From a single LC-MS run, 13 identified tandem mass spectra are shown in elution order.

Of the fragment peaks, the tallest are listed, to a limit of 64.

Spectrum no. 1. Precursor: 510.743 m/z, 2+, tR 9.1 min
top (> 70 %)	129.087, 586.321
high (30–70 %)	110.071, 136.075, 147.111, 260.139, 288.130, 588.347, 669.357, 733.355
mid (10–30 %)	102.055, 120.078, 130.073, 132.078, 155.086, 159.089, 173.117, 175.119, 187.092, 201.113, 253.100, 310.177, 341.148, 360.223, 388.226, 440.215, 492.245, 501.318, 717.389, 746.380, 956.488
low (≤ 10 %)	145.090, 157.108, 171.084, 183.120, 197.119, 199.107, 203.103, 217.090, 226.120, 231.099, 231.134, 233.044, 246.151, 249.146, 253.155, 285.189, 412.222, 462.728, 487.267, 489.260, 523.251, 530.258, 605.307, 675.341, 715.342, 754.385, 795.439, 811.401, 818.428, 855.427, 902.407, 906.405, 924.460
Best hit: TWM[Oxidation]PENVK
Estimated probability: 0.99
Mods: oxidation on M3; Elemental formula: C45H69N11O14S; Backbone bonds with an ion: 5 of 7; Neutral mass: 1019.471 Da; Residues whose order the peaks leave open: T1-W2, N6-V7
What each peak is:
| m/z | ion |
|---|---|
| 147.11 | y1 |
| 360.22 | y3 |
| 489.26 | y4 |
| 586.32 | y5 |
| 733.36 | y6 |
| 288.13 | b2 |
| 715.34 | y6-H2O |
| 855.43 | y7-CH4SO |
| 902.41 | y7-NH3 |
| 260.14 | a2 |
| 102.06 | Imm-E |
| 159.09 | Imm-W |

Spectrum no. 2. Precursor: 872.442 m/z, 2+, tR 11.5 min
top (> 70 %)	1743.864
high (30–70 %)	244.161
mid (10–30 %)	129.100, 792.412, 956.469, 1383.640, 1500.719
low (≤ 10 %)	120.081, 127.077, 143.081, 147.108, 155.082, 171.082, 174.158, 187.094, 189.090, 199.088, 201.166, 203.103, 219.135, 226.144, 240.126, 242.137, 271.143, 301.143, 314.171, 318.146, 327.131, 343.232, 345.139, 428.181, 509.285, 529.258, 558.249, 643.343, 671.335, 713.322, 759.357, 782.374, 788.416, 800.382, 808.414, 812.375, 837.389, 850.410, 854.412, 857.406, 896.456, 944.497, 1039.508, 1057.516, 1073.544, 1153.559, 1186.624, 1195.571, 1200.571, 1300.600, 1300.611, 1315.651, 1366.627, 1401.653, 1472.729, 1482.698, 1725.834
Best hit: KGDQEIEGVTNETVPK
Estimated probability: 0.99
Mods: none; Elemental formula: C73H122N20O29; Backbone bonds with an ion: 10 of 15; Neutral mass: 1742.869 Da; Residues whose order the peaks leave open: K1-Q4, N11-E12, P15-K16
What each peak is:
| m/z | ion |
|---|---|
| 244.16 | y2 |
| 343.23 | y3 |
| 788.42 | y7 |
| 944.50 | y9 |
| 1073.54 | y10 |
| 1186.62 | y11 |
| 1315.65 | y12 |
| 558.25 | b5 |
| 671.34 | b6 |
| 800.38 | b7 |
| 857.41 | b8 |
| 956.47 | b9 |
| 1057.52 | b10 |
| 529.26 | b10^2 |
| 1300.60 | b12 |
| 1401.65 | b13 |
| 1500.72 | b14 |
| 782.37 | b7-H2O |
| 1039.51 | b10-H2O |
| 1153.56 | b11-H2O |
| 1383.64 | b13-H2O |
| 1482.70 | b14-H2O |
| 643.34 | a6 |
| 1472.73 | a14 |
| 1743.86 | precursor |
| 327.13 | int TNE-H2O |
| 345.14 | int TNE |

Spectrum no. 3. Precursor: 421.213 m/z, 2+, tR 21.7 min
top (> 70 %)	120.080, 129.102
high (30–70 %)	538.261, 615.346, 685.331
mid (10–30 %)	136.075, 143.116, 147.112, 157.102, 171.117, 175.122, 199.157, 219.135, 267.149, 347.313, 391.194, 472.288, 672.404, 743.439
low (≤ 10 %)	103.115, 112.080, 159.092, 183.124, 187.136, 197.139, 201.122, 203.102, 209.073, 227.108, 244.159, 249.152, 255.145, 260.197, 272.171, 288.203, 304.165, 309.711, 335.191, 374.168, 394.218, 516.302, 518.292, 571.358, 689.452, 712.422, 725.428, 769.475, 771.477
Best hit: GVFFSER
Estimated probability: 0.98
Mods: none; Elemental formula: C39H56N10O11; Backbone bonds with an ion: 5 of 6; Neutral mass: 840.411 Da; Residues whose order the peaks leave open: G1-V2
What each peak is:
| m/z | ion |
|---|---|
| 175.12 | y1 |
| 391.19 | y3 |
| 685.33 | y5 |
| 304.17 | b3 |
| 538.26 | b5 |
| 374.17 | y3-NH3 |
| 129.10 | a2 |
| 120.08 | Imm-F |

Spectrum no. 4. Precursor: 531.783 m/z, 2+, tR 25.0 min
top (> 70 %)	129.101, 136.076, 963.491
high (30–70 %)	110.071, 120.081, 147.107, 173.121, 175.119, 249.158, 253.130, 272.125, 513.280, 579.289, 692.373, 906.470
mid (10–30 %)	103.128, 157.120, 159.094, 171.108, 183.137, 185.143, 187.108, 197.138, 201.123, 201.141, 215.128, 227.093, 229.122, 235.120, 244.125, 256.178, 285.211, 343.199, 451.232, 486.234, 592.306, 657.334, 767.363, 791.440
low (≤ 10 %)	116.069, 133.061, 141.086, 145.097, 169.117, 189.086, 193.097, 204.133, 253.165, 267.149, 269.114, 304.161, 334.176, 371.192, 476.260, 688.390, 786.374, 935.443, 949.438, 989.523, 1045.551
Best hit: VGDVIQFER
Estimated probability: 0.99
Mods: none; Elemental formula: C47H75N13O15; Backbone bonds with an ion: 8 of 8; Neutral mass: 1061.551 Da; Residues whose order the peaks leave open: none
What each peak is:
| m/z | ion |
|---|---|
| 175.12 | y1 |
| 304.16 | y2 |
| 451.23 | y3 |
| 579.29 | y4 |
| 692.37 | y5 |
| 791.44 | y6 |
| 906.47 | y7 |
| 963.49 | y8 |
| 272.13 | b3 |
| 371.19 | b4 |
| 129.10 | a2 |
| 343.20 | a4 |
| 120.08 | Imm-F |

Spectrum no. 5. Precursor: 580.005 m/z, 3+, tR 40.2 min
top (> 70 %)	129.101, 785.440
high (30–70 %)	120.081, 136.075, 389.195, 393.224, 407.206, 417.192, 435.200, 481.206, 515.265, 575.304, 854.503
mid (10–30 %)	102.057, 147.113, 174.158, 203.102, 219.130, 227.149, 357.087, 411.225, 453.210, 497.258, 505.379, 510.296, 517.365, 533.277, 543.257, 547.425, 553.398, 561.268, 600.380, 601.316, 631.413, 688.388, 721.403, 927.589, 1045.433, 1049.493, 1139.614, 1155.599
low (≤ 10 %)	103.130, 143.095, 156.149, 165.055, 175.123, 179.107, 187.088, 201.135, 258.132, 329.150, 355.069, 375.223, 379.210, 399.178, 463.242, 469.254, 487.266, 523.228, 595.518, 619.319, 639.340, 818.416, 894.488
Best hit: IKELLAEGVPIAEVEK
Estimated probability: 0.90
Mods: none; Elemental formula: C79H136N18O25; Backbone bonds with an ion: 6 of 15; Neutral mass: 1736.993 Da; Residues whose order the peaks leave open: I1-G8, A12-E13, V14-E15
What each peak is:
| m/z | ion |
|---|---|
| 147.11 | y1 |
| 375.22 | y3 |
| 575.30 | y5 |
| 688.39 | y6 |
| 785.44 | y7 |
| 393.22 | y7^2 |
| 854.50 | b8 |
| 129.10 | y1-H2O |
| 411.23 | int PIAE |
| 510.30 | int PIAEV |

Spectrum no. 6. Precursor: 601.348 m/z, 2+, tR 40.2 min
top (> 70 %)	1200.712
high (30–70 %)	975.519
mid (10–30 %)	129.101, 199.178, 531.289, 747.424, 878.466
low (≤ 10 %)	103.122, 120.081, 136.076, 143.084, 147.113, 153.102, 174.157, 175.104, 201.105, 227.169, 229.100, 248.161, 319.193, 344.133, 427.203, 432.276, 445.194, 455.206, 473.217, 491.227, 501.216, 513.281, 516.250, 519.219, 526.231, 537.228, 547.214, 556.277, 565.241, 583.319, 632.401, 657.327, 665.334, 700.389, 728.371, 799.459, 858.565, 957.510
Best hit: ILPMDTVIATK
Estimated probability: 0.99
Mods: none; Elemental formula: C54H96N12O16S; Backbone bonds with an ion: 7 of 10; Neutral mass: 1200.681 Da; Residues whose order the peaks leave open: T6-I8
What each peak is:
| m/z | ion |
|---|---|
| 147.11 | y1 |
| 248.16 | y2 |
| 319.19 | y3 |
| 632.40 | y6 |
| 747.42 | y7 |
| 878.47 | y8 |
| 975.52 | y9 |
| 129.10 | y1-H2O |
| 957.51 | y9-H2O |
| 199.18 | a2 |
| 657.33 | int PMDTVI |

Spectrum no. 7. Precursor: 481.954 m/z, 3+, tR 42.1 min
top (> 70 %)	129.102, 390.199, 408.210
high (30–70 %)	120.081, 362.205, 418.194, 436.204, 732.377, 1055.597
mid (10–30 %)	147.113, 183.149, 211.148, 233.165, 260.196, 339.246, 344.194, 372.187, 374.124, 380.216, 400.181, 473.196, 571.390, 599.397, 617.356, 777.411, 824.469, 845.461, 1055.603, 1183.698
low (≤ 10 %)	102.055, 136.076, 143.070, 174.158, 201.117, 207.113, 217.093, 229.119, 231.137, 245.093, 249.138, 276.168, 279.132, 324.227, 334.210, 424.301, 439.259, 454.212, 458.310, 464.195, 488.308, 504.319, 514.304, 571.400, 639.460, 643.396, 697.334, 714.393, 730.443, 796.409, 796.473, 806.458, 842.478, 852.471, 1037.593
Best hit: LFKPIIDEEVLK
Estimated probability: 0.99
Mods: none; Elemental formula: C69H114N14O19; Backbone bonds with an ion: 8 of 11; Neutral mass: 1442.840 Da; Residues whose order the peaks leave open: L1-F2, P4-I5, E9-V10
What each peak is:
| m/z | ion |
|---|---|
| 147.11 | y1 |
| 260.20 | y2 |
| 488.31 | y4 |
| 617.36 | y5 |
| 732.38 | y6 |
| 845.46 | y7 |
| 1055.60 | y9 |
| 1183.70 | y10 |
| 599.40 | b5 |
| 129.10 | y1-H2O |
| 1037.59 | y9-H2O |
| 233.17 | a2 |
| 571.40 | a5 |
| 324.23 | int PII |
| 102.06 | Imm-E |
| 120.08 | Imm-F |

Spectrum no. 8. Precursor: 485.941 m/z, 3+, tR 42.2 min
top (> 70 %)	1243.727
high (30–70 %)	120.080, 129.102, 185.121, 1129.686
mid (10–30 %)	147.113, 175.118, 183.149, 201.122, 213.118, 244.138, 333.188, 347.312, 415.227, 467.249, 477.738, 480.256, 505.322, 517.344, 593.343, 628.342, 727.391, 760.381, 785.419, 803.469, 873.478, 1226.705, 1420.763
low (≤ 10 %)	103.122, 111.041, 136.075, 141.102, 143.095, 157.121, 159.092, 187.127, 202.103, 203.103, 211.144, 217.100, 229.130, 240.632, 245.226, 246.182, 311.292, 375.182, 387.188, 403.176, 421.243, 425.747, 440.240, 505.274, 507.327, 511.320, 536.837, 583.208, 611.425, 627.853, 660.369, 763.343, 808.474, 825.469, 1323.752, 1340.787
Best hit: DPNGIRPLLFGTR
Estimated probability: 0.99
Mods: none; Elemental formula: C65H106N20O18; Backbone bonds with an ion: 9 of 12; Neutral mass: 1454.801 Da; Residues whose order the peaks leave open: I5-R6, P7-L8, G11-T12
What each peak is:
| m/z | ion |
|---|---|
| 175.12 | y1 |
| 333.19 | y3 |
| 480.26 | y4 |
| 240.63 | y4^2 |
| 593.34 | y5 |
| 803.47 | y7 |
| 536.84 | y9^2 |
| 1129.69 | y10 |
| 1243.73 | y11 |
| 1340.79 | y12 |
| 1226.71 | y11-NH3 |
| 1323.75 | y12-NH3 |
| 120.08 | Imm-F |

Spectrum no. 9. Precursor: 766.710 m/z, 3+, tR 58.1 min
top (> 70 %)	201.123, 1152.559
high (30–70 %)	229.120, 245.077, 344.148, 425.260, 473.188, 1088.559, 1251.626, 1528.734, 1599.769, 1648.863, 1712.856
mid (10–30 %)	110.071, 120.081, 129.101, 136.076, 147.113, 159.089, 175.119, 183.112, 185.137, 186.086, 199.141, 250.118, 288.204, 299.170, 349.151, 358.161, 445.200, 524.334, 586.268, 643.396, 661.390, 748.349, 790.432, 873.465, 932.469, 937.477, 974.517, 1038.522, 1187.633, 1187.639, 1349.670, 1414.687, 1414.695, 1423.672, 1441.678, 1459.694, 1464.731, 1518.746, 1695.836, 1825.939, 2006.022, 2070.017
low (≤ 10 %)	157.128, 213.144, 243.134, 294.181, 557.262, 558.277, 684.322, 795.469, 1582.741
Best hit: DLDEILANYVNTM[Oxidation]EHVHLR
Estimated probability: 0.99
Mods: oxidation on M13; Elemental formula: C99H156N28O33S; Backbone bonds with an ion: 17 of 18; Neutral mass: 2297.108 Da; Residues whose order the peaks leave open: D1-L2
What each peak is:
| m/z | ion |
|---|---|
| 175.12 | y1 |
| 288.20 | y2 |
| 425.26 | y3 |
| 524.33 | y4 |
| 661.39 | y5 |
| 790.43 | y6 |
| 937.48 | y7 |
| 1038.52 | y8 |
| 1152.56 | y9 |
| 1251.63 | y10 |
| 1414.69 | y11 |
| 1528.73 | y12 |
| 1599.77 | y13 |
| 1712.86 | y14 |
| 1825.94 | y15 |
| 2070.02 | y17 |
| 229.12 | b2 |
| 344.15 | b3 |
| 473.19 | b4 |
| 586.27 | b5 |
| 873.47 | y7-CH4SO |
| 974.52 | y8-CH4SO |
| 1088.56 | y9-CH4SO |
| 1187.63 | y10-CH4SO |
| 1464.73 | y12-CH4SO |
| 1582.74 | y13-NH3 |
| 1648.86 | y14-CH4SO |
| 1695.84 | y14-NH3 |
| 2006.02 | y17-CH4SO |
| 201.12 | a2 |
| 558.28 | a5 |
| 186.09 | int AN |
| 243.13 | int EI |
| 245.08 | int DE |
| 299.17 | int LAN |
| 349.15 | int ANY |
| 358.16 | int LDE |
| 110.07 | Imm-H |
| 136.08 | Imm-Y |

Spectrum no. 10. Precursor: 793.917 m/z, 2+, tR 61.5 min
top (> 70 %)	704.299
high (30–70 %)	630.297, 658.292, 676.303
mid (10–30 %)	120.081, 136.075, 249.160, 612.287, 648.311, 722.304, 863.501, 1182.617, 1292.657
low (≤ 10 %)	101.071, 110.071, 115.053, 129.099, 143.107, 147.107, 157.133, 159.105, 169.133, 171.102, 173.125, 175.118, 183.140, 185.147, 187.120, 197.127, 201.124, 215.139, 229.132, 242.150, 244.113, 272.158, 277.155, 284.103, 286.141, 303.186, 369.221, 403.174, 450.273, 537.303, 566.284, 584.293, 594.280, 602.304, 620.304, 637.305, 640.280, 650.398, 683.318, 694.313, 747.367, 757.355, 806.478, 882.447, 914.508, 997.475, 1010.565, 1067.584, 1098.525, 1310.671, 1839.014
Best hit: YLENGFGGVLSFGVK
Estimated probability: 0.99
Mods: none; Elemental formula: C75H111N17O21; Backbone bonds with an ion: 8 of 14; Neutral mass: 1585.819 Da; Residues whose order the peaks leave open: Y1-L2, E3-N4, G8-V9, F12-K15
What each peak is:
| m/z | ion |
|---|---|
| 450.27 | y4 |
| 537.30 | y5 |
| 650.40 | y6 |
| 806.48 | y8 |
| 863.50 | y9 |
| 1010.57 | y10 |
| 1067.58 | y11 |
| 1310.67 | y13 |
| 277.16 | b2 |
| 1292.66 | y13-H2O |
| 249.16 | a2 |
| 120.08 | Imm-F |
| 136.08 | Imm-Y |

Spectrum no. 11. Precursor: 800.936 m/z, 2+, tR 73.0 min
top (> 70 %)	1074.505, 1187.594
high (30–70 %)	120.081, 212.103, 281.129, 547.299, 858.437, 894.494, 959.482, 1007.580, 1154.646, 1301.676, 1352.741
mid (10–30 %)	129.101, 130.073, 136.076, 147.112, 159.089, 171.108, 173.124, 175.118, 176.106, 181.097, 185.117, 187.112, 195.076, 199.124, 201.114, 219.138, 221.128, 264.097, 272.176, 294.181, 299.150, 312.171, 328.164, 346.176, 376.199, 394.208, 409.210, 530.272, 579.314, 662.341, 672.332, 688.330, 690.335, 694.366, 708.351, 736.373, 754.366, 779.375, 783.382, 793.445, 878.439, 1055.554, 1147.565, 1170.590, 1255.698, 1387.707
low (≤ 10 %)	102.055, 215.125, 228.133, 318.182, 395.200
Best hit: FTPTFITTIGIDFK
Estimated probability: 0.99
Mods: none; Elemental formula: C78H117N15O21; Backbone bonds with an ion: 10 of 13; Neutral mass: 1599.857 Da; Residues whose order the peaks leave open: F1-T2, T8-I9, G10-I11
What each peak is:
| m/z | ion |
|---|---|
| 147.11 | y1 |
| 294.18 | y2 |
| 409.21 | y3 |
| 579.31 | y5 |
| 793.45 | y7 |
| 894.49 | y8 |
| 1007.58 | y9 |
| 1154.65 | y10 |
| 1255.70 | y11 |
| 1352.74 | y12 |
| 346.18 | b3 |
| 328.16 | b3-H2O |
| 221.13 | a2 |
| 318.18 | a3 |
| 120.08 | Imm-F |

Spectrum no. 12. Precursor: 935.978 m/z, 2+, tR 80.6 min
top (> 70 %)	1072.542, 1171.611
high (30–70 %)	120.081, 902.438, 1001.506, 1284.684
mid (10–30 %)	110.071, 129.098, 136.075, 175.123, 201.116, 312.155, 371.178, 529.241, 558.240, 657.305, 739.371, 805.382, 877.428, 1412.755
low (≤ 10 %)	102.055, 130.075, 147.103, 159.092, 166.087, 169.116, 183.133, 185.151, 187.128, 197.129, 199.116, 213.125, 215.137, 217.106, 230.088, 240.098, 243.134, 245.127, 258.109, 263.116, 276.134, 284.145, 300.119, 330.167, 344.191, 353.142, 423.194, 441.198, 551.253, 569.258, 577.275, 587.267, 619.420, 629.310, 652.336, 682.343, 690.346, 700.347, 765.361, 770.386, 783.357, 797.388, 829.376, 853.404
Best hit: ESLEQLVAVYSNYISR
Estimated probability: 0.99
Mods: none; Elemental formula: C83H131N21O28; Backbone bonds with an ion: 9 of 15; Neutral mass: 1869.941 Da; Residues whose order the peaks leave open: E1-L3, N12-R16
What each peak is:
| m/z | ion |
|---|---|
| 652.34 | y5 |
| 739.37 | y6 |
| 902.44 | y7 |
| 1001.51 | y8 |
| 1072.54 | y9 |
| 1171.61 | y10 |
| 1284.68 | y11 |
| 1412.76 | y12 |
| 330.17 | b3 |
| 587.27 | b5 |
| 700.35 | b6 |
| 245.13 | y2-NH3 |
| 312.16 | b3-H2O |
| 441.20 | b4-H2O |
| 569.26 | b5-H2O |
| 682.34 | b6-H2O |
| 102.06 | a1 |
| 215.14 | int LE-CO |
| 240.10 | int EQ-H2O |
| 243.13 | int LE |
| 258.11 | int EQ |
| 136.08 | Imm-Y |

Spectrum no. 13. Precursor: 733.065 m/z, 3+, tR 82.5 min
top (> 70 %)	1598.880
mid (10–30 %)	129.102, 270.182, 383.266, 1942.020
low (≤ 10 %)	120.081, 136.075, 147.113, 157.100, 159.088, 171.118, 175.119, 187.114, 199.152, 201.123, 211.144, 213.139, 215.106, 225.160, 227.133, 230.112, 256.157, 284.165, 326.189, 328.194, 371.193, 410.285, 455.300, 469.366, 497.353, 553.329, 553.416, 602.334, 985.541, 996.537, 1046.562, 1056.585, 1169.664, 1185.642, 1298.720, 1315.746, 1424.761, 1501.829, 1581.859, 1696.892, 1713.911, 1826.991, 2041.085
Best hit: GVVDIDPWLRPFAQVLSER
Estimated probability: 0.99
Mods: none; Elemental formula: C101H157N27O28; Backbone bonds with an ion: 9 of 18; Neutral mass: 2196.173 Da; Residues whose order the peaks leave open: G1-V2, L9-R10, P11-E18
What each peak is:
| m/z | ion |
|---|---|
| 175.12 | y1 |
| 1046.56 | y9 |
| 1315.75 | y11 |
| 1501.83 | y12 |
| 1598.88 | y13 |
| 1713.91 | y14 |
| 1826.99 | y15 |
| 1942.02 | y16 |
| 2041.09 | y17 |
| 157.10 | b2 |
| 371.19 | b4 |
| 1185.64 | y10-NH3 |
| 1298.72 | y11-NH3 |
| 1581.86 | y13-NH3 |
| 1696.89 | y14-NH3 |
| 129.10 | a2 |
| 201.12 | int LS |
| 553.33 | int PWLR |
| 120.08 | Imm-F |

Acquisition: Protein digestion was performed with trypsin.